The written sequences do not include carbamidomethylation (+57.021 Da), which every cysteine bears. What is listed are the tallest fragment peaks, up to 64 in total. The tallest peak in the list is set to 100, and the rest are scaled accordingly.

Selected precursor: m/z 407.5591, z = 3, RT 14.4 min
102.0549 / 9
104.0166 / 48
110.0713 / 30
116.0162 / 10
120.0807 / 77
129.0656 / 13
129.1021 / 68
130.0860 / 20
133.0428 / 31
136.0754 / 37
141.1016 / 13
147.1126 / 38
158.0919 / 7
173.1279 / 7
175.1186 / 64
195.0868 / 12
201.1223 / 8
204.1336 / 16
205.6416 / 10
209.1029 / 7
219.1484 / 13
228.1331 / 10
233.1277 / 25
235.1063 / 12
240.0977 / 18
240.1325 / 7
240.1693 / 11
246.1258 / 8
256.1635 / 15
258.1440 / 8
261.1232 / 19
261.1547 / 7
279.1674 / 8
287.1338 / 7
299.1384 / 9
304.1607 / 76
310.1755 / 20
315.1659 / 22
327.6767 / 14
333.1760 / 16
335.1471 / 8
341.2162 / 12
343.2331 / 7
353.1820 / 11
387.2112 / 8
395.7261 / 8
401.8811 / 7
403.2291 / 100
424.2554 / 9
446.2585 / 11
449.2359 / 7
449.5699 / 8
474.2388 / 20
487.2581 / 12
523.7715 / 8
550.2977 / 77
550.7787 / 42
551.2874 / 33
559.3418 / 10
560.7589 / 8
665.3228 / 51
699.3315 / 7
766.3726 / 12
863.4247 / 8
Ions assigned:
m/z 175.12: y1 +R
m/z 304.16: y2 +E
m/z 403.23: y3 +V
m/z 550.30: y4 +F
m/z 665.32: y5 +D
m/z 766.37: y6 +T
m/z 863.42: y7 +P
m/z 129.10: b2^2+ +KK
m/z 158.09: y1-NH3
m/z 287.13: y2-NH3
m/z 240.17: b2-NH3
m/z 341.22: b3-NH3
m/z 219.15: b4-H2O^2+
m/z 327.68: b6-NH3^2+
m/z 401.88: p-NH3^3+
m/z 102.05: immonium E
m/z 120.08: immonium F
Possible peptides:
1. KKTPTDFVER - 99%
Modifications: none
Formula: C54H89N15O17
Intensity explained: 46%
Cleavages seen: 8 of 9
Protein: Testis-specific serine/threonine-protein kinase 2 (TSSK2, Q96PF2)
Location: 46-55
Protein's organism: Homo sapiens
Observed mass: 1219.655 Da
Residues the ladder does not order: none

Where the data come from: organism=Homo sapiens. Sample details: material: ejaculated spermatozoa. Protease for the digest: trypsin. The fragments were produced by HCD.